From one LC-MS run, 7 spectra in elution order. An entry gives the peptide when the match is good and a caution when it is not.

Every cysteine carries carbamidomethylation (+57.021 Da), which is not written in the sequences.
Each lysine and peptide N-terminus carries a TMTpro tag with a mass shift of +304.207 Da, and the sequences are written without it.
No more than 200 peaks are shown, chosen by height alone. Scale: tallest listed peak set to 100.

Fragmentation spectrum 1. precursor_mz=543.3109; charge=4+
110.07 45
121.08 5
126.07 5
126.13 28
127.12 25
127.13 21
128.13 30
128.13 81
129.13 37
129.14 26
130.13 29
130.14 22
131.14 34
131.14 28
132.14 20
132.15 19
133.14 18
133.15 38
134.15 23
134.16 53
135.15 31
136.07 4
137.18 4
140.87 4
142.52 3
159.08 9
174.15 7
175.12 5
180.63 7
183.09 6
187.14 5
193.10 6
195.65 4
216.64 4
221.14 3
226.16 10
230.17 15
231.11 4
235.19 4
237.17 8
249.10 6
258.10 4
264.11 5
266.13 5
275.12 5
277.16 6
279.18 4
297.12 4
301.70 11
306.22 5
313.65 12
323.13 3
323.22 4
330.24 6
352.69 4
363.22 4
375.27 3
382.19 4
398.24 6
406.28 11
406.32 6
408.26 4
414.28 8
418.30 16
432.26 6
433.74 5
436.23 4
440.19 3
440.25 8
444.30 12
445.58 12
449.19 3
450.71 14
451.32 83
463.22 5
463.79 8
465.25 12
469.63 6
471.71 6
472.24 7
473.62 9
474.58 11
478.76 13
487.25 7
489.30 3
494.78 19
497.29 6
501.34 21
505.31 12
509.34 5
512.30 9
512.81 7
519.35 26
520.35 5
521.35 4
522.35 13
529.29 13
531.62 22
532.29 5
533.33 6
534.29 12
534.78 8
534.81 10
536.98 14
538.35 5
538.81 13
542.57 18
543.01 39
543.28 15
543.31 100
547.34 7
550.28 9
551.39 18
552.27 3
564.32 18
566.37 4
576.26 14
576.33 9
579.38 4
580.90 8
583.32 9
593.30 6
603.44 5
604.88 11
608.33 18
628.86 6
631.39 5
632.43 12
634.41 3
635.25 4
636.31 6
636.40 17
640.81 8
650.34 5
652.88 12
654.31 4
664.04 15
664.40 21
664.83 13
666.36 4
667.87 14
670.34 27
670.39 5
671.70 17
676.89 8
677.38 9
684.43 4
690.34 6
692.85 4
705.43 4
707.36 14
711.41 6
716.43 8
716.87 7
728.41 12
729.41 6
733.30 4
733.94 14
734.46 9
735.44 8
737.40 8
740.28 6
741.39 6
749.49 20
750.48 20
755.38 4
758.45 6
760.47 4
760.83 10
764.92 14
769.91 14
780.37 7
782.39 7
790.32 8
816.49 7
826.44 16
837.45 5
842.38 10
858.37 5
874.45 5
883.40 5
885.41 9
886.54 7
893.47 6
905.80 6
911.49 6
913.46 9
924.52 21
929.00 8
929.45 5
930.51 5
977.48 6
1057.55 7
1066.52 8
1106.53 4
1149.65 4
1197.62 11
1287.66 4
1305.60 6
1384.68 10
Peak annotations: none made
Leading candidate: no confident match

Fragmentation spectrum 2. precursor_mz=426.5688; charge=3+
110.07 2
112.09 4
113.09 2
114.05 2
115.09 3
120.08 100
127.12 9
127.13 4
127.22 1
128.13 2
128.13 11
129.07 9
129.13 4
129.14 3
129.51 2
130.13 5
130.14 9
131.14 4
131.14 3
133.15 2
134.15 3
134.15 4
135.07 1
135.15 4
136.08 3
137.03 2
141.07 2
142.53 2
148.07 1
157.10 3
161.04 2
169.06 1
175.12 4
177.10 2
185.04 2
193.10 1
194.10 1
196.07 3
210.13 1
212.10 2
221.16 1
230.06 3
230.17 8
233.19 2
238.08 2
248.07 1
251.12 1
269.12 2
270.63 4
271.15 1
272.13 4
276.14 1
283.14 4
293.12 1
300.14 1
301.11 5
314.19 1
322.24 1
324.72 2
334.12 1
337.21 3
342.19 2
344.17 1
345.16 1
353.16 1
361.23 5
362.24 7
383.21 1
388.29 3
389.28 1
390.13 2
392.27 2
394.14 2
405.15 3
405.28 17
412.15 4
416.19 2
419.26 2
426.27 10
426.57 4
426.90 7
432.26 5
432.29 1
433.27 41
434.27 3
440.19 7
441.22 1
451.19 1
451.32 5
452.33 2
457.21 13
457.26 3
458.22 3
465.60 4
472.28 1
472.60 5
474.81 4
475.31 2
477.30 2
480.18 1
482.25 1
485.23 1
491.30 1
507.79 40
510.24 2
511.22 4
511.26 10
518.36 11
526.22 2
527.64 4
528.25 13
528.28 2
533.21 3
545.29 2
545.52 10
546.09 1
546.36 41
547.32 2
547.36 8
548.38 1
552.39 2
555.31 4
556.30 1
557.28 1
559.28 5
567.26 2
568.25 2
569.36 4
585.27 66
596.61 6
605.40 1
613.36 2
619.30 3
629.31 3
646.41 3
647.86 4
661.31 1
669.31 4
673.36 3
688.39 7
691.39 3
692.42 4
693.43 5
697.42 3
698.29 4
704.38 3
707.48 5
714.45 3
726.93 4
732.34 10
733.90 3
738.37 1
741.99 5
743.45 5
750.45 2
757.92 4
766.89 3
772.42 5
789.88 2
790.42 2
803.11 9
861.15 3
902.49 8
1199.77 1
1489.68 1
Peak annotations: 175.12 is y1+; 457.21 is y4+; 528.25 is y5+; 585.27 is y6+; 732.34 is y7+; 362.24 is b1+; 433.27 is b2+; 546.36 is b3+; 693.43 is b4+; 750.45 is b5+; 271.15 is y2-H2O+; 272.13 is y2-NH3+; 342.19 is y3-H2O+; 440.19 is y4-NH3+; 511.22 is y5-NH3+; 568.25 is y6-NH3+; 405.28 is a2+; 518.36 is a3+; 129.07 is int. GA; 141.07 is int. AN[-17.0265]-CO; 169.06 is int. AN[-17.0265]; 276.14 is int. FGA; 112.09 is R-NH3 immonium; 120.08 is F immonium; 127.12 is reporter; 127.13 is reporter; 128.13 is reporter; 128.13 is reporter; 129.13 is reporter; 129.14 is reporter; 130.13 is reporter; 130.14 is reporter; 131.14 is reporter; 131.14 is reporter; 133.15 is reporter; 134.15 is reporter; 134.15 is reporter; 135.15 is reporter; 434.27 is b2+ 13C; 458.22 is y4+ 13C; 547.36 is b3+ 13C
Leading candidate: GALFGAN[-17.0265]ANR (55%); alternatively GALFGANAN[-17.0265]R (15%)

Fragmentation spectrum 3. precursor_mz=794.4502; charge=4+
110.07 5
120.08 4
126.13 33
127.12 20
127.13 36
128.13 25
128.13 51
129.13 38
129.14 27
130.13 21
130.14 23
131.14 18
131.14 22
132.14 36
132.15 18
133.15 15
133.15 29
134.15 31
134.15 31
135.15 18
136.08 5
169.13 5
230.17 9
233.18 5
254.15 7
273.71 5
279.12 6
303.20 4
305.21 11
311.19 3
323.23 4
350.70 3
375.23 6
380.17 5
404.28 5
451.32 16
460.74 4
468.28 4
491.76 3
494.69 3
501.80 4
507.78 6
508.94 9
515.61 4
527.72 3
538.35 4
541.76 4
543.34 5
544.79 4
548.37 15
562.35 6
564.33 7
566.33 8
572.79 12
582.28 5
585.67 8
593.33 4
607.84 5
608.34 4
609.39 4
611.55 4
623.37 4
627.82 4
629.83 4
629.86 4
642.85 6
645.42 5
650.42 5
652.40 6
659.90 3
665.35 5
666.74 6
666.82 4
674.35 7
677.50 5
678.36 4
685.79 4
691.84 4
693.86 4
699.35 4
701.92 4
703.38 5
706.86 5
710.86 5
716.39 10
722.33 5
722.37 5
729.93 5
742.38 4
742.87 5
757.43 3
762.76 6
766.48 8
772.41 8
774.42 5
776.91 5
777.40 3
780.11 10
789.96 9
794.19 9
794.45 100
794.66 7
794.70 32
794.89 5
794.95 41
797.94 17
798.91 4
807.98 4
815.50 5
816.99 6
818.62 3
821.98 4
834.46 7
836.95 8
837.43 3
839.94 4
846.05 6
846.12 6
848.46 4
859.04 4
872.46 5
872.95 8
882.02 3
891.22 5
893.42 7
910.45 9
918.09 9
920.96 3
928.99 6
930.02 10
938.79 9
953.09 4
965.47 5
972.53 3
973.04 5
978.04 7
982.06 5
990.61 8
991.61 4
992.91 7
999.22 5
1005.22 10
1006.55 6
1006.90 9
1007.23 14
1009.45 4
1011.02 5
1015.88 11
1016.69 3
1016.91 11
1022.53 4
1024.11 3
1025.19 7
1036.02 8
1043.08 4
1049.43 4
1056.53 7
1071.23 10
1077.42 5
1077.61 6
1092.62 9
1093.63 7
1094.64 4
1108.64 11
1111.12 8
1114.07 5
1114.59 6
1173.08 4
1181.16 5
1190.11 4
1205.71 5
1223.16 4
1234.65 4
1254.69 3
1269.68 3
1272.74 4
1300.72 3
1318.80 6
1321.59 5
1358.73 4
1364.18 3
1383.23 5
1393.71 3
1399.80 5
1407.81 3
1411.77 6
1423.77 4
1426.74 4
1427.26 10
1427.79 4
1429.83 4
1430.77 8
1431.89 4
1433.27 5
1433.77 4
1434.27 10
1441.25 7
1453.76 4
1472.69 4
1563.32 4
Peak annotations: 451.32 is y1+; 548.37 is y2+; 1092.62 is y7+; 1205.71 is y8+; 1318.80 is y9+; 659.90 is y9++; 1431.89 is y10+; 564.33 is b4++; 607.84 is b5++; 665.35 is b6++; 1430.77 is b7+; 772.41 is b8++; 836.95 is b9++; 872.46 is b10++; 928.99 is b11++; 815.50 is y4-H2O+; 807.98 is y12-NH3++; 706.86 is b7-H2O++; 789.96 is precursor-H2O++++; 794.45 is precursor++++; 305.21 is tag ion; 126.13 is reporter; 127.12 is reporter; 127.13 is reporter; 128.13 is reporter; 128.13 is reporter; 129.13 is reporter; 129.14 is reporter; 130.13 is reporter; 130.14 is reporter; 131.14 is reporter; 131.14 is reporter; 132.14 is reporter; 132.15 is reporter; 133.15 is reporter; 133.15 is reporter; 134.15 is reporter; 134.15 is reporter; 135.15 is reporter; 608.34 is b5++ 13C; 794.70 is precursor++++ 13C; 794.95 is precursor++++ 13C2; 872.95 is b10++ 13C
Leading candidate: KTCESDTLEALLLTASERPK (99%)
Matched intensity: 49%; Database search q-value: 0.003; Source protein: UDP-glucose:glycoprotein glucosyltransferase 1 (UGGT1, Q9NYU2)

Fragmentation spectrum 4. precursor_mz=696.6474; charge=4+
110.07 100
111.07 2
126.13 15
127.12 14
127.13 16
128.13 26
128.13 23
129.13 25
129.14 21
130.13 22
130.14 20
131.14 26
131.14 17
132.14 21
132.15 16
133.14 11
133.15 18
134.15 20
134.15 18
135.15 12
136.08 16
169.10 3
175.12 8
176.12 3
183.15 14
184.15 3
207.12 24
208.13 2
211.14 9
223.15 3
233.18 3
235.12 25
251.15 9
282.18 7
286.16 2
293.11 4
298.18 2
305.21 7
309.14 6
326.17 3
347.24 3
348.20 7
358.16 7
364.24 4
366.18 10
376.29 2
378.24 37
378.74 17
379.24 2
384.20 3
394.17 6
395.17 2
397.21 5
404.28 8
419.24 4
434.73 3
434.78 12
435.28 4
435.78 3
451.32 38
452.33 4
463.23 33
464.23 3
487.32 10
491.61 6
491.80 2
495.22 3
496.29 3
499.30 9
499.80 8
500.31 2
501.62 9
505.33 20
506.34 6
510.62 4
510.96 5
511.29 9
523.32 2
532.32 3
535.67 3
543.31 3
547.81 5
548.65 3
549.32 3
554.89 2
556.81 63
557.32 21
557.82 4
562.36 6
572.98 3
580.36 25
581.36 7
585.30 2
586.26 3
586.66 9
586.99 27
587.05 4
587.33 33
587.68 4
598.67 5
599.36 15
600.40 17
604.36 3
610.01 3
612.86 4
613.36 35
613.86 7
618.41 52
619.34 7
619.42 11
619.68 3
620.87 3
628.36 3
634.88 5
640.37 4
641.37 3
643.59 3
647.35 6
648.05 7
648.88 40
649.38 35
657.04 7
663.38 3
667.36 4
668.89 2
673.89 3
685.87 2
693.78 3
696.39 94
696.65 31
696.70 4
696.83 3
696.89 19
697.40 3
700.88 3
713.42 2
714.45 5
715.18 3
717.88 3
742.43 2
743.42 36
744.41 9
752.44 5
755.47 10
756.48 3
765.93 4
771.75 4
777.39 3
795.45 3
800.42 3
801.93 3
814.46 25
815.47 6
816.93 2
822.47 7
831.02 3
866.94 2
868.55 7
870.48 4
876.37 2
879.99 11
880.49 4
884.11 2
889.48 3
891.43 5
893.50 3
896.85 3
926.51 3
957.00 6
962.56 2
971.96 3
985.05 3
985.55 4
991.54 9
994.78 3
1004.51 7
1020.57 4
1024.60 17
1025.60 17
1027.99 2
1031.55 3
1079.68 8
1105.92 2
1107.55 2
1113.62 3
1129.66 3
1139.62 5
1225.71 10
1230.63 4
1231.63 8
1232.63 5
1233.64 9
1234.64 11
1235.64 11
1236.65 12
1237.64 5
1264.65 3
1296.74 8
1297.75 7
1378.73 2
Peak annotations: 451.32 is y1+; 580.36 is y2+; 743.42 is y3+; 814.46 is y4+; 1024.60 is y6+; 1139.62 is y7+; 404.28 is b1+; 505.33 is b2+; 618.41 is b3+; 755.47 is b4+; 378.24 is b4++; 868.55 is b5+; 434.78 is b5++; 499.30 is b6++; 556.81 is b7++; 1225.71 is b8+; 613.36 is b8++; 1296.74 is b9+; 648.88 is b9++; 765.93 is b11++; 510.96 is b11+++; 822.47 is b12++; 548.65 is b12+++; 879.99 is b13++; 586.99 is b13+++; 619.34 is b14+++; 985.05 is b15++; 657.04 is b15+++; 1020.57 is b16++; 562.36 is y2-H2O+; 487.32 is b2-H2O+; 600.40 is b3-H2O+; 547.81 is b7-H2O++; 376.29 is a1+; 169.10 is int. AP; 183.15 is int. PL-CO; 207.12 is int. PH-CO; 211.14 is int. PL; 223.15 is int. IH-CO; 235.12 is int. PH; 251.15 is int. IH; 282.18 is int. LAP; 293.11 is int. YE; 326.17 is int. LDP; 348.20 is int. PHL; 358.16 is int. LED; 366.18 is int. HLD; 397.21 is int. DLAP; 419.24 is int. LAPH; 463.23 is int. PHLD; 495.22 is int. HLED; 110.07 is H immonium; 136.08 is Y immonium; 305.21 is tag ion; 126.13 is reporter; 127.12 is reporter; 127.13 is reporter; 128.13 is reporter; 128.13 is reporter; 129.13 is reporter; 129.14 is reporter; 130.13 is reporter; 130.14 is reporter; 131.14 is reporter; 131.14 is reporter; 132.14 is reporter; 132.15 is reporter; 133.14 is reporter; 133.15 is reporter; 134.15 is reporter; 134.15 is reporter; 135.15 is reporter; 111.07 is H immonium 13C; 184.15 is int. PL-CO 13C; 208.13 is int. PH-CO 13C; 378.74 is b4++ 13C; 379.24 is b4++ 13C2; 435.28 is b5++ 13C; 435.78 is b5++ 13C2; 464.23 is int. PHLD 13C; 499.80 is b6++ 13C; 506.34 is b2+ 13C; 511.29 is b11+++ 13C; 557.32 is b7++ 13C; 557.82 is b7++ 13C2; 581.36 is y2+ 13C; 587.33 is b13+++ 13C; 613.86 is b8++ 13C; 619.42 is b3+ 13C; 619.68 is b14+++ 13C; 649.38 is b9++ 13C; 815.47 is y4+ 13C; 880.49 is b13++ 13C; 985.55 is b15++ 13C; 1025.60 is y6+ 13C; 1297.75 is b9+ 13C
Leading candidate: VTIHLEDLAPHLDPLAYEK via the M+1 peak (99%)
Matched intensity: 72%; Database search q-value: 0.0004; Source protein: Nesprin-1 (SYNE1, Q8NF91)

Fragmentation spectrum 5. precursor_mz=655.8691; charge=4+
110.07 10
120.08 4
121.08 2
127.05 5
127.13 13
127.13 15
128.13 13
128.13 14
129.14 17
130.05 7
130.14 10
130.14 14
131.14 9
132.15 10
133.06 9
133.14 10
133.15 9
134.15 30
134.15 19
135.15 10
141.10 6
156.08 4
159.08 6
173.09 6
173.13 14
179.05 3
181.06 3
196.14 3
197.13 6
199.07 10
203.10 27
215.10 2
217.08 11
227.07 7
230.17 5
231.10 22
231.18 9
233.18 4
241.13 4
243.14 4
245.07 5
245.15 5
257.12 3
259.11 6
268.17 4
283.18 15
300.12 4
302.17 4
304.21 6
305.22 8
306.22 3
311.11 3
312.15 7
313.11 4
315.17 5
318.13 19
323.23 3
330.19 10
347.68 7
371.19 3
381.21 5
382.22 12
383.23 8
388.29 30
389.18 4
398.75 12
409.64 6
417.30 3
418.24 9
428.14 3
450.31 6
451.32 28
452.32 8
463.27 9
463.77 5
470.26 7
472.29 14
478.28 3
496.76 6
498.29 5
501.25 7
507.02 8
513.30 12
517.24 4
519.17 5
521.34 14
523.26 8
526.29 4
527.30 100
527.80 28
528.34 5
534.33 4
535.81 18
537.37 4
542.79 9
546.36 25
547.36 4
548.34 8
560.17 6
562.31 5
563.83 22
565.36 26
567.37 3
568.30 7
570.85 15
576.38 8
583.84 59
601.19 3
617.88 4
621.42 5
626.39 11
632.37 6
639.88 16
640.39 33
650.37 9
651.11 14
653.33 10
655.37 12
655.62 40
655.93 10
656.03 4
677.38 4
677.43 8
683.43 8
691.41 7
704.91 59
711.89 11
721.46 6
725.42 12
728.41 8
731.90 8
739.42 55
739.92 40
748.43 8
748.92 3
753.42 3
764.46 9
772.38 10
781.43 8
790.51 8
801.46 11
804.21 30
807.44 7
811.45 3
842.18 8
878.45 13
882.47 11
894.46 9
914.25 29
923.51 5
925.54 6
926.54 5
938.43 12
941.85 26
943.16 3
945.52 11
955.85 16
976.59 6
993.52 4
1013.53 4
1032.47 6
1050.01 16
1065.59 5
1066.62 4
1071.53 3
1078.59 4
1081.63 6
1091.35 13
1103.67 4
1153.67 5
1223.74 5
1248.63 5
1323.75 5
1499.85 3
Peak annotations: 451.32 is y1+; 565.36 is y2+; 283.18 is y2++; 781.43 is y4+; 546.36 is b2+; 683.43 is b3+; 398.75 is b4++; 925.54 is b5+; 463.27 is b5++; 527.30 is b6++; 583.84 is b7++; 640.39 is b8++; 704.91 is b9++; 748.43 is b10++; 548.34 is y2-NH3+; 677.38 is y3-NH3+; 382.22 is y4-H2O++; 993.52 is y6-H2O+; 528.34 is b2-H2O+; 739.42 is b10-H2O++; 651.11 is precursor-H2O++++; 655.62 is precursor++++; 302.17 is int. SIT; 371.19 is int. LEQ; 110.07 is H immonium; 127.13 is reporter; 127.13 is reporter; 128.13 is reporter; 128.13 is reporter; 129.14 is reporter; 130.14 is reporter; 130.14 is reporter; 131.14 is reporter; 132.15 is reporter; 133.14 is reporter; 133.15 is reporter; 134.15 is reporter; 134.15 is reporter; 135.15 is reporter; 463.77 is b5++ 13C; 527.80 is b6++ 13C; 547.36 is b2+ 13C; 739.92 is b10-H2O++ 13C; 926.54 is b5+ 13C
Leading candidate: IQHLEQLLESITESENK via the M+1 peak (99%)
Matched intensity: 44%; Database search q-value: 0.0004; Source protein: Nesprin-2 (SYNE2, Q8WXH0)

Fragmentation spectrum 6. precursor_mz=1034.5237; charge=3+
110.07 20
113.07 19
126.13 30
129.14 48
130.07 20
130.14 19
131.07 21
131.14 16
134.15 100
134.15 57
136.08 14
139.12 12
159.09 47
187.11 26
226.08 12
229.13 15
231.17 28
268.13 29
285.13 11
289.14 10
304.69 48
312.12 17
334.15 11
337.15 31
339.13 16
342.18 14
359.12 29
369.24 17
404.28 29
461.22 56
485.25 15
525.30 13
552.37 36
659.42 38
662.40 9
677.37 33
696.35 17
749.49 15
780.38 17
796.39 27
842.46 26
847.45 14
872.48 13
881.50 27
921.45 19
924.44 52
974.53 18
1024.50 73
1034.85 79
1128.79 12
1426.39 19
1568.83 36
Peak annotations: 796.39 is y6+; 924.44 is y7+; 404.28 is b1+; 872.48 is b5+; 136.08 is Y immonium; 126.13 is reporter; 129.14 is reporter; 130.14 is reporter; 131.14 is reporter; 134.15 is reporter; 134.15 is reporter
Leading candidate: VFGTYTDVTPRQ[+0.9840]FFNVQLDTEYR (20%); alternatively VFGTYTDVTPRQFFN[+0.9840]VQLDTEYR (20%); alternatively VFGTYTDVTPRQFFNVQ[+0.9840]LDTEYR (10%)

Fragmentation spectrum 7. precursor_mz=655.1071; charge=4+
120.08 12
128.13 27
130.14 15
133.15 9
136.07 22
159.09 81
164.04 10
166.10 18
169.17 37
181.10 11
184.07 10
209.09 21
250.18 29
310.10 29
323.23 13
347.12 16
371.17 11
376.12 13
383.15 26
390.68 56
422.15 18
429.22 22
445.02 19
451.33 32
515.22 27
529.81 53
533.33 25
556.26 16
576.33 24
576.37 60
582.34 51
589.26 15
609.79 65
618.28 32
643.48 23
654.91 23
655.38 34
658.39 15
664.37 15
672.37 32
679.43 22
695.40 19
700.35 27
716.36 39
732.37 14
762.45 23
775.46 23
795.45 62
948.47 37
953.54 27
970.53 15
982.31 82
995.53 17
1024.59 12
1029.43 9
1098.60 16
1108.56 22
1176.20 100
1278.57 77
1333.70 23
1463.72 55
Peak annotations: 658.39 is y5+; 953.54 is y8+; 1024.59 is y9+; 576.37 is b3+; 762.45 is b4+; 1333.70 is b9-H2O+; 159.09 is W immonium; 128.13 is reporter; 130.14 is reporter; 133.15 is reporter
Leading candidate: GLTWLMEDTLQAPTPLQIER via the M+1 peak (60%)

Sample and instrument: This sample is of Homo sapiens origin. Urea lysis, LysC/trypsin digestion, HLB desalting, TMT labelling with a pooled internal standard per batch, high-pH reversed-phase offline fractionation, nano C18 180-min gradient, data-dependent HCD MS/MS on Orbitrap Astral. Recorded for this sample: run type: fraction series; material: spinal cord tissue; extract: high-pH reversed-phase peptide fraction; fraction: 05. The protease used was trypsin. Instrument used: Orbitrap Astral. Fragmentation used: HCD.